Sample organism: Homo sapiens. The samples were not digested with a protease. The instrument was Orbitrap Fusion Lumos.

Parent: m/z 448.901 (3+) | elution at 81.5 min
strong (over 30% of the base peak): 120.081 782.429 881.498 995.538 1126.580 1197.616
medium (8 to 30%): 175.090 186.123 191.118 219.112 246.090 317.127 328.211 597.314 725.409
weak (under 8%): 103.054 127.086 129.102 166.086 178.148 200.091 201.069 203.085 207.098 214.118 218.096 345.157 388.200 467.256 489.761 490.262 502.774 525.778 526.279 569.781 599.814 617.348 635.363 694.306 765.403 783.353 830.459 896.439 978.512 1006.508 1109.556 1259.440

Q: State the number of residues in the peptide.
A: Its length is 12 residues.

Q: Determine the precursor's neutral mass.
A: Multiplying (m/z − 1.00728) by 3 gives a neutral mass of 1343.681 Da.

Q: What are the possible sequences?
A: FAMNVGKARGFF (confidence 99%)

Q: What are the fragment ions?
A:
120.081 imm. F
166.086 y1
175.090 int(AM-CO)
186.123 int(GK)
191.118 a2
203.085 int(AM)
214.118 int(NV)
218.096 int(MN-CO)
219.112 b2
246.090 int(MN)
317.127 int(AMN)
345.157 int(MNV)
489.761 y9-NH3^2
526.279 y4
597.314 y5
725.409 y6
765.403 y7-NH3
782.429 y7
881.498 y8
978.512 y9-NH3
995.538 y9
1109.556 y10-NH3
1126.580 y10
1197.616 y11

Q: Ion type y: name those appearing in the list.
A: y1, y4, y5, y6, y7, y8, y9, y10 and y11.

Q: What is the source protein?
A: Pyruvate kinase PKM (PKM, P14618), residues 492 to 503.

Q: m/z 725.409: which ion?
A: The peak at m/z 725.409 comes from y6, that is, the last 6 residues (KARGFF), charge 1+.